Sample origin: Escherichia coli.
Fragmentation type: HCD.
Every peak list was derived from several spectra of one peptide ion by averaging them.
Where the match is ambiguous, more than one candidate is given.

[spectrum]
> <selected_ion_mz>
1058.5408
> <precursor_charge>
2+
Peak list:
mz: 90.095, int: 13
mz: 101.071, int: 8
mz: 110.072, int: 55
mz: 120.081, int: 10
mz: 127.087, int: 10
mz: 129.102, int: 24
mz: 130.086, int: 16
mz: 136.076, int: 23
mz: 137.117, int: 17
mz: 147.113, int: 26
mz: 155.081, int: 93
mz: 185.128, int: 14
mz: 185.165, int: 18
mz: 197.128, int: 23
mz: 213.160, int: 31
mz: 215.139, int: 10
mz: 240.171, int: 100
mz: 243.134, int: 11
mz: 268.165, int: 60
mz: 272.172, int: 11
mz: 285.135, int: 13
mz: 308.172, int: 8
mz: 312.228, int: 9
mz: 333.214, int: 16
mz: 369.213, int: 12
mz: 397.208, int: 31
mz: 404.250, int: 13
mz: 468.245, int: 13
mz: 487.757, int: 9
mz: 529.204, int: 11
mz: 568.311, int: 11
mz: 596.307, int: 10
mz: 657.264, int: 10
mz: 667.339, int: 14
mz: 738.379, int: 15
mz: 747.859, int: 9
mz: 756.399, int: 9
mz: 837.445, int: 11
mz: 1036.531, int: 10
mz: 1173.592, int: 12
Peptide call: A[Trimethyl]M[Oxidation]IEAGAAAVHFEDQLASVK (0.90)
Mods: trimethylation on A1 and oxidation on M2; Chemical formula: C93H150N24O30S; Monoisotopic mass: 2115.0670 Da; Share of listed intensity explained: 26%; Protein: Isocitrate lyase (aceA, P0A9G6); Protein positions: 174-193; Protein's organism: Escherichia coli; Order taken from the database: A1-V10, F12-L16, S18-V19
Fragment matches: 101.07 (immonium Q) | 110.07 (immonium H) | 120.08 (immonium F) | 129.10 (y1-H2O) | 130.09 (y1-NH3) | 147.11 (y1) | 197.13 (b2-CH4SO) | 333.21 (y3) | 404.25 (y4) | 1036.53 (y9) | 1173.59 (y10)